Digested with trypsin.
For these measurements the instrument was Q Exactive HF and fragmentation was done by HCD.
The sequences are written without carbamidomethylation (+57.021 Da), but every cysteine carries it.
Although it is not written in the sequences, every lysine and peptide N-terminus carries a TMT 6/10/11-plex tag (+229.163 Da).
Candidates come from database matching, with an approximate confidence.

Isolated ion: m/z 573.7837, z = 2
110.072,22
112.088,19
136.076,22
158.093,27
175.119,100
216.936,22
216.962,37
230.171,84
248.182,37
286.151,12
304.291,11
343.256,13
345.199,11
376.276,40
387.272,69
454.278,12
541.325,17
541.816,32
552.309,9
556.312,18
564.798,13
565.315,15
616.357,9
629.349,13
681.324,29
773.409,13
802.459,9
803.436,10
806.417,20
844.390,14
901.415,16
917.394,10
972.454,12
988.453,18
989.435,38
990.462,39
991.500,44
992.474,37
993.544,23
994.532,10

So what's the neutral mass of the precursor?
Take the m/z, subtract 1.00728, multiply what remains by 2, and you get 1145.553 Da.

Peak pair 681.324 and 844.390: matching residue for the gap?
The step is 163.066; tyrosine (Y) has residue mass 163.063 and matches it.

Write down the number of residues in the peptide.
Its length is 8 residues.

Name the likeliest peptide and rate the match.
GYCAYGAR
Posterior probability: 95%
Other possibilities: n/a

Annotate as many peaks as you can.
175.119 y1 +R; 681.324 b4; 844.390 b5 +Y; 901.415 b6 +G; 972.454 b7 +A; 158.093 y1-NH3; 286.151 y3-NH3; 112.088 imm(R-NH3); 136.076 imm(Y); 230.171 cleaved tag

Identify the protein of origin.
E3 ubiquitin-protein ligase makorin-2 (Mkrn2, Q5XI23), residues 43 to 50.

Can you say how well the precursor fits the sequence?
Taking 573.7818 as the calculated m/z, the error equals +3.3 ppm.

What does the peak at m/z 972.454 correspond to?
The ion b7 accounts for m/z 972.454: the first 7 residues (GYCAYGA), charge 1+.